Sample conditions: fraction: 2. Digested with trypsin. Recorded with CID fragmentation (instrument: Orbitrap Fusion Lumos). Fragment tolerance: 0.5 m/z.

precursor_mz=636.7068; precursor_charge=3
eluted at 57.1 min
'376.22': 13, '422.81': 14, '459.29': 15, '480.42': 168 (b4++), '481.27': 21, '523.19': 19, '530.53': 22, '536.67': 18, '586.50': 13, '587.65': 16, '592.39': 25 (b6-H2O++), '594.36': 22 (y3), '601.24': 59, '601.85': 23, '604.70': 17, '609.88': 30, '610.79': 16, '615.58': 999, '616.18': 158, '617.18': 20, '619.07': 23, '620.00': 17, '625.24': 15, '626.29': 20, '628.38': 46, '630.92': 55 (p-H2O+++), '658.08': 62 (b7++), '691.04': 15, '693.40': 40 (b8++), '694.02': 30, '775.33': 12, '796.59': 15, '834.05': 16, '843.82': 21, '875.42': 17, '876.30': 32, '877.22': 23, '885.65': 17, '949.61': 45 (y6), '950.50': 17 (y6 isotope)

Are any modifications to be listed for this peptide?
Yes, the peptide is modified: a TMT 6/10/11-plex tag on the N-terminus, a TMT 6/10/11-plex tag on K2, oxidation on M9 and a TMT 6/10/11-plex tag on K10.

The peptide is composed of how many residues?
Its length is 10 residues.

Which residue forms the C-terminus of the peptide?
Lysine (K).

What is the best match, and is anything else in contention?
[TMT6plex]-QK[TMT6plex]EDLELAM[Oxidation]K[TMT6plex] - almost certain

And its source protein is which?
Serine/threonine-protein kinase 10 (STK10, O94804), residues 702 to 711.